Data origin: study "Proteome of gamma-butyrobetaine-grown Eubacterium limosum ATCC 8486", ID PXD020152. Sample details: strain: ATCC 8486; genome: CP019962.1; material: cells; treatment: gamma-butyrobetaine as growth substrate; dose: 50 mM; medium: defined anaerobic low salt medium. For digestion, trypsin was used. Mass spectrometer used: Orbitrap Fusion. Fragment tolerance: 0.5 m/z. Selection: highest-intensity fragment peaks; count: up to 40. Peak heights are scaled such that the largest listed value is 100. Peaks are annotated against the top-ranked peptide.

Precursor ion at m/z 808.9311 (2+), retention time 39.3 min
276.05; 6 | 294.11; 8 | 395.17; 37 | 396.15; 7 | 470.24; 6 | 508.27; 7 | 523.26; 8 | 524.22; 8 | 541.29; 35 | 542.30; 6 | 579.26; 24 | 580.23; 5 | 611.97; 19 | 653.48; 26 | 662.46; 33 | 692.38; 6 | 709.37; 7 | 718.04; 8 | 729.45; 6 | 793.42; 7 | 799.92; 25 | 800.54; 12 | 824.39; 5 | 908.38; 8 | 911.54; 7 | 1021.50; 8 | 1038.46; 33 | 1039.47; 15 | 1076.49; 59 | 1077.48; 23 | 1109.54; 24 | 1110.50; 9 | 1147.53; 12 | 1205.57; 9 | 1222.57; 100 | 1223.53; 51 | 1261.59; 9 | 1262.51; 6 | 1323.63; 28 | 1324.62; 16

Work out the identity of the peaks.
{"b12+": 1222.57, "y10+": 1076.49, "b12+ M+1": 1223.53, "y3+": 395.17, "b5+": 541.29, "b10+": 1038.46, "b13+": 1323.63, "parent-H2O++": 799.92, "y5+": 579.26, "b11+": 1109.54, "y10+ M+1": 1077.48, "b13+ M+1": 1324.62, "b10+ M+1": 1039.47, "y11+": 1147.53, "b11+ M+1": 1110.50, "y12+": 1261.59, "b12-NH3+": 1205.57, "y2+": 294.11, "y8+": 908.38, "b5-NH3+": 524.22, "b5-H2O+": 523.26, "b10-NH3+": 1021.50, "b7+": 709.37, "y7+": 793.42, "y4+": 508.27, "y3+ M+1": 396.15, "y6+": 692.38, "y12+ M+1": 1262.51, "b5+ M+1": 542.30, "y2-H2O+": 276.05, "b4+": 470.24, "b8+": 824.39, "y5+ M+1": 580.23}

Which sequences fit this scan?
ELLNAPADTIALTQF [secure, 99%]

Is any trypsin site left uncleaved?
There are none.

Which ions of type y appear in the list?
y2, y3, y4, y5, y6, y7, y8, y10, y11 and y12.

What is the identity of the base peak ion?
Ion: b12+. m/z: 1222.57. Corresponds to the first 12 residues (ELLNAPADTIAL), charge 1+.

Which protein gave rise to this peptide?
phosphoenolpyruvate--glycerone phosphotransferase (dhaK, A0AAC9W3S7), residues 316 to 330; the same sequence is also encoded elsewhere (other genes: 1).